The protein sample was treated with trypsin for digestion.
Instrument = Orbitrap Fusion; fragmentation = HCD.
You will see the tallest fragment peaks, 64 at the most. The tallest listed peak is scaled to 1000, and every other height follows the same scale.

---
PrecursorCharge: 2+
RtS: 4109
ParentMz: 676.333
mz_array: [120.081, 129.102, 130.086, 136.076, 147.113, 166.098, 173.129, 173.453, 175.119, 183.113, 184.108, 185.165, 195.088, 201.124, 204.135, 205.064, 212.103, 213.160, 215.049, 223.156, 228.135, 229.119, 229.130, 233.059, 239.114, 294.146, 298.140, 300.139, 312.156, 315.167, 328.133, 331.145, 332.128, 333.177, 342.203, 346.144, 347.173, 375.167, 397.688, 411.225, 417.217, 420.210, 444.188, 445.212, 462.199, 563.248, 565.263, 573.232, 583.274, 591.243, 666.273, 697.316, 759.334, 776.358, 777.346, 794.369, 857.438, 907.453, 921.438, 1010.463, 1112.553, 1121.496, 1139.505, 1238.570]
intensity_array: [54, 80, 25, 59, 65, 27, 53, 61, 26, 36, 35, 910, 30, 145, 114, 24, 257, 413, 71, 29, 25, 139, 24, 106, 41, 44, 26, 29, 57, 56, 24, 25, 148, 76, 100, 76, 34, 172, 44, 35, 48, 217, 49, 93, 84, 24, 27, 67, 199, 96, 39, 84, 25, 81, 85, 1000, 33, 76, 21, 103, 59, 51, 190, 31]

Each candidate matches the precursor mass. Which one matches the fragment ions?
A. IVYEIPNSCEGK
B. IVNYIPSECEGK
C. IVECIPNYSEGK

C, which is IVECIPNYSEGK. For the b and y ions, the match counts are 6 for A, 7 for B and 15 for C.

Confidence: 0.99
Fragment matches:
y1-H2O: 129.10
y1-NH3: 130.09
imm Y: 136.08
y1: 147.11
internal-PN-CO: 184.11
a2: 185.17
internal-VE-CO: 201.12
y2: 204.14
internal-EC-CO: 205.06
internal-PN: 212.10
b2: 213.16
internal-EC-H2O: 215.05
internal-VE: 229.12
internal-EC: 233.06
y3-H2O: 315.17
internal-ECI-H2O: 328.13
internal-VEC: 332.13
y3: 333.18
b3: 342.20
internal-ECI: 346.14
internal-PNY: 375.17
y7++: 397.69
a4: 417.22
y4: 420.21
b4: 445.21
internal-PNYS: 462.20
y5-H2O: 565.26
y5: 583.27
internal-PNYSE: 591.24
y6: 697.32
y7-H2O: 776.36
y7-NH3: 777.35
y7: 794.37
y8: 907.45
y9: 1010.46
y10-H2O: 1121.50
y10: 1139.51
y11: 1238.57